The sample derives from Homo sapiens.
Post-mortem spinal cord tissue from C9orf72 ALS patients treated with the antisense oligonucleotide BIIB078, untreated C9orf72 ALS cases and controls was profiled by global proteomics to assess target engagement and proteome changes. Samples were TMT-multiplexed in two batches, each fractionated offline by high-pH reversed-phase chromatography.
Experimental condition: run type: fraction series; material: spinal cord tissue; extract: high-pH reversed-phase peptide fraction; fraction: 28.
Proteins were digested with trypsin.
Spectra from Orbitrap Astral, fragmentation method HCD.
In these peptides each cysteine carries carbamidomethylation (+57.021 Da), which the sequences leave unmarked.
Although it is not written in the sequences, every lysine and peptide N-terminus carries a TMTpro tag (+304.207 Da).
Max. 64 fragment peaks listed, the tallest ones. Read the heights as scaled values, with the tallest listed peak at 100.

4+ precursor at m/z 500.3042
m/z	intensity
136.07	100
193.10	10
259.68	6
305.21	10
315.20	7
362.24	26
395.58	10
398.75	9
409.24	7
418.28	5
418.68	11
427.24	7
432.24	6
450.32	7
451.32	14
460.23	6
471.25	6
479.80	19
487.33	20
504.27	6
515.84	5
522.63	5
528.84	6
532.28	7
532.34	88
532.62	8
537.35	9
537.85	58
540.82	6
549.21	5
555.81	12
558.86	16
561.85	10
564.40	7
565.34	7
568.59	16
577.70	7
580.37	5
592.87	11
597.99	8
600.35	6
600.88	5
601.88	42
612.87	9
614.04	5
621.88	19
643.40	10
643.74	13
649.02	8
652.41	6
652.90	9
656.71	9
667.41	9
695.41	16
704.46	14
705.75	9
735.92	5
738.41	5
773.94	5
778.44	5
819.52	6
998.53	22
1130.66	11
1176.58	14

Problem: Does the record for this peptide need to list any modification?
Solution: No, nothing to report.

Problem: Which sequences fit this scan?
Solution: GLGYTQTLRPGVK (near certain, 99%)

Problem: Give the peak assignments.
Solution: 136.07 imm Y; 532.34 b3; 537.85 y7++; 601.88 y8++; 362.24 b1; 487.33 y6++; 695.41 b4; 451.32 y1; 704.46 y4; 592.87 y8-H2O++; 305.21 whole tag; 643.40 y9-H2O++; 667.41 a4; 652.41 y9++; 528.84 y7-H2O++; 778.44 b5-H2O

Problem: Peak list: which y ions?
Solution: y1, y4, y6, y7, y8 and y9.